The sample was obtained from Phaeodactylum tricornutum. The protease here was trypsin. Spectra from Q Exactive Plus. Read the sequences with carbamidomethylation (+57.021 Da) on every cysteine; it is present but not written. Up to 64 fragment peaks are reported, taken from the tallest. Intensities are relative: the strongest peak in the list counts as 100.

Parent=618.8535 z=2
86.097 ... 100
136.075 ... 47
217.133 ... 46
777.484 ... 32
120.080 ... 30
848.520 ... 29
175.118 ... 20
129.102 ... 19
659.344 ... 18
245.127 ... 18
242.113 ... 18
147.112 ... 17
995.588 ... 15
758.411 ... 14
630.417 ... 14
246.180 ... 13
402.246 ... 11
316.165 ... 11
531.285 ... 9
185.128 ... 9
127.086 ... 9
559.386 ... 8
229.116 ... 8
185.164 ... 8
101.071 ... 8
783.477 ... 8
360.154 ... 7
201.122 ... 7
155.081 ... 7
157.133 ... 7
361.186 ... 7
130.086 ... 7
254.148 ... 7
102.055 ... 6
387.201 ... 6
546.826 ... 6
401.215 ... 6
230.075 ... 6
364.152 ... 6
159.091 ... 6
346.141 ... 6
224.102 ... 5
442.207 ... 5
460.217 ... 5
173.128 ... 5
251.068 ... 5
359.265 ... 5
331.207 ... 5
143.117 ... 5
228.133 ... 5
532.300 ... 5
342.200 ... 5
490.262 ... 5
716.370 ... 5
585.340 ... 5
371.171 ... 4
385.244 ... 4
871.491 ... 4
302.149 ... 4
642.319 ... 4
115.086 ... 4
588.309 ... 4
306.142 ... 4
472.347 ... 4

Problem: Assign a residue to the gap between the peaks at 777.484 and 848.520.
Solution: It works out to 71.036, which fits alanine (A) (residue mass 71.037).

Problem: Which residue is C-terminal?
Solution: K (lysine).

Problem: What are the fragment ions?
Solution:
147.112,y1 +K
246.180,y2 +V
359.265,y3 +L
472.347,y4 +L
630.417,y6 +AS
777.484,y7 +F
848.520,y8 +A
995.588,y9 +F
546.826,y10++ +P
242.113,b3 +SGP
460.217,b5 +FA
129.102,y1-H2O
130.086,y1-NH3
224.102,b3-H2O
371.171,b4-H2O
442.207,b5-H2O
127.086,GP-CO internal
155.081,GP internal
173.128,SL-CO internal
201.122,SL internal
217.133,PF-CO internal
245.127,PF internal
302.149,GPF internal
306.142,FAS internal
316.165,PFA internal
385.244,ASLL internal
86.097,immonium L/I
120.080,immonium F

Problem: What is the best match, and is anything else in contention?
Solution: SGPFAFASLLVK
Probability correct: 0.99

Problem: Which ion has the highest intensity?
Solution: m/z 86.097 is assigned as immonium L/I, that is, the immonium ion of leucine or isoleucine.

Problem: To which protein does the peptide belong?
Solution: Phosphoinositide phospholipase C (PTTT1_LOCUS16606, A0A8J9STL4), residues 202 to 213.

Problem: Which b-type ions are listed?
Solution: b3 and b5.

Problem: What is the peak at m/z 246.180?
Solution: m/z 246.180: y2, the last 2 residues (VK), charge 1+.